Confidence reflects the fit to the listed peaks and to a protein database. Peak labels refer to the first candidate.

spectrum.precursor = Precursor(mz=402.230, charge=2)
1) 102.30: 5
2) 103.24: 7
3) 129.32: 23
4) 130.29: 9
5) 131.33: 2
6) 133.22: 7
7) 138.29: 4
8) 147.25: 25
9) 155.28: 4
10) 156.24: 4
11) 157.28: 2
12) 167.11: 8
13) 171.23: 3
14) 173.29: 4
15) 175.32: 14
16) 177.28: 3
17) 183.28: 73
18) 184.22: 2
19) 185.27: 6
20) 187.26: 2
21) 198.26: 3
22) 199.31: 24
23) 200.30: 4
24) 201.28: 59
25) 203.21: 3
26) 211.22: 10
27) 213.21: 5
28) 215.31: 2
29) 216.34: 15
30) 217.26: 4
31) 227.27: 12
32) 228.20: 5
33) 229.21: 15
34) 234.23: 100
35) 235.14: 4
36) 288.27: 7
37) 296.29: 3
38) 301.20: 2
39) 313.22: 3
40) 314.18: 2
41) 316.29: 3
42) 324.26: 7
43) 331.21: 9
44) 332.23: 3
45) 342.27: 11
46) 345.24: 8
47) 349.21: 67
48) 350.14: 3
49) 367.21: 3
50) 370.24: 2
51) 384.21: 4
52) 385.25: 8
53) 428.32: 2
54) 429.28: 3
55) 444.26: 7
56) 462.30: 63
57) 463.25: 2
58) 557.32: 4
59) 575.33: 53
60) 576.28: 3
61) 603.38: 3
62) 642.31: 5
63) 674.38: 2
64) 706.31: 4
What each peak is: 147.25 is y1, 234.23 is y2, 349.21 is y3, 462.30 is y4, 575.33 is y5, 674.38 is y6, 229.21 is b2, 342.27 is b3, 331.21 is y3-H2O, 444.26 is y4-H2O, 557.32 is y5-H2O, 211.22 is b2-H2O, 324.26 is b3-H2O, 201.28 is a2, 350.14 is y3 13C, 463.25 is y4 13C, 576.28 is y5 13C
Peptide matches:
- EVLLDSK (firm)
Modifications: none
Calculated monoisotopic mass: 802.4436 Da
Intensity explained: 57%
Cleavages seen: 6 of 6
Stretches of unproven order: none

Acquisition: The biological material was derived from Salmonella phage SPN3US. Experimental condition: material: cells; medium: M9CA medium with glucose. The sample was digested using trypsin. Measurements were performed with Orbitrap Fusion Lumos as the instrument. Fragment tolerance: 0.5 m/z.